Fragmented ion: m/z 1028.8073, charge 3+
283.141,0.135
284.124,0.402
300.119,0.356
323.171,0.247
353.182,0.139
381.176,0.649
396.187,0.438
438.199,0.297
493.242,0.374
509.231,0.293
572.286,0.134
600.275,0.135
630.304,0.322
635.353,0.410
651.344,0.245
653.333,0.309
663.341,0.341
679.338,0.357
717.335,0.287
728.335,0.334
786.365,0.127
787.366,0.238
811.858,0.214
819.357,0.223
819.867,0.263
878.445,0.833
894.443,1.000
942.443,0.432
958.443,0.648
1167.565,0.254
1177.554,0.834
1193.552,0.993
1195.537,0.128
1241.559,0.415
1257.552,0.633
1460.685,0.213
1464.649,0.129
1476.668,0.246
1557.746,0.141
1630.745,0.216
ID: GLP(+15.99)GPP(+15.99)GAPGPQGFQGPPGEP(+15.99)GEP(+15.99)GASGPM(+15.99)GPR, probability 20%; alternatively GLP(+15.99)GPPGAP(+15.99)GPQGFQGPPGEP(+15.99)GEP(+15.99)GASGPM(+15.99)GPR, probability 10%; alternatively something else, probability 70%
Same sequence; the site is what is uncertain.
Measured neutral mass: 3083.400 Da
Fragment assignments under the best match: y10-CH4SO = 894.443, y13-CH4SO = 1193.552, y10 = 958.443, y13 = 1257.552, b8 = 679.338, y6 = 630.304, y7-CH4SO = 653.333, y7 = 717.335, b4-H2O = 323.171, y16-CH4SO = 1476.668, a8 = 651.344, y17-CH4SO^2+ = 787.366, y17^2+ = 819.357, y18-CH4SO = 1630.745

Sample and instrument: Sample species: Homo sapiens. Sample conditions: material: skin, forearm (sun-exposed); extract: insoluble ECM fraction (CNBr digest). Proteolytic enzyme: trypsin. Instrument of acquisition: LTQ Orbitrap Velos.